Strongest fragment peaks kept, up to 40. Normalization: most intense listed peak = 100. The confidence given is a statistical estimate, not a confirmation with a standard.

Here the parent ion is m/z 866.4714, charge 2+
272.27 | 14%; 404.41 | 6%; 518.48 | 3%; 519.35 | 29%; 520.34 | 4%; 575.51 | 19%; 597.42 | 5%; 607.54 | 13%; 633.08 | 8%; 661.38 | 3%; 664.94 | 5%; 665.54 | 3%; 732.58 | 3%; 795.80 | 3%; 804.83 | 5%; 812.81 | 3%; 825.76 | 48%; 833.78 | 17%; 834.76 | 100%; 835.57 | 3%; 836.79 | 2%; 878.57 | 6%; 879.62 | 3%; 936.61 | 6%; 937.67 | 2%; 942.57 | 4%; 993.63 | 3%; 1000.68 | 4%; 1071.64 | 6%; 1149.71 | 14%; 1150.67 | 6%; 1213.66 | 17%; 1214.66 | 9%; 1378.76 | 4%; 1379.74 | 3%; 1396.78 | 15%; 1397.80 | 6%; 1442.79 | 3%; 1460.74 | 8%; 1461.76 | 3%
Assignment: [iTRAQ8plex]-VN[Deamidated]GRPLEM[Oxidation]IEPR
Posterior probability: 99%
Molecular formula: C67[13C]7H126N21[15N]O23S
Monoisotopic mass: 1730.9292 Da
Precursor mass error: -0.6 ppm
Share of listed intensity explained: 31%
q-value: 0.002
Fragment matches: 272.27: y2, 404.41: b1, 519.35: b2, 520.34: b2 13C, 607.54: y10²⁺, 661.38: y5, 664.94: y11²⁺, 732.58: b4, 942.57: b6, 1000.68: y8, 1071.64: b7, 1213.66: y10, 1214.66: y10 13C, 1442.79: b10-H2O, 1460.74: b10, 1461.76: b10 13C

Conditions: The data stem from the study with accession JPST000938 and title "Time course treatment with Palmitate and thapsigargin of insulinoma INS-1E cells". Taxonomy: Rattus rattus. Sample details: material: INS-1E insulinoma cells; strain: INS-1E. Protease for the digest: trypsin. Mass spectrometer LTQ Orbitrap Velos, fragmentation CID. The fragment scans are low resolution (about ±0.5 m/z).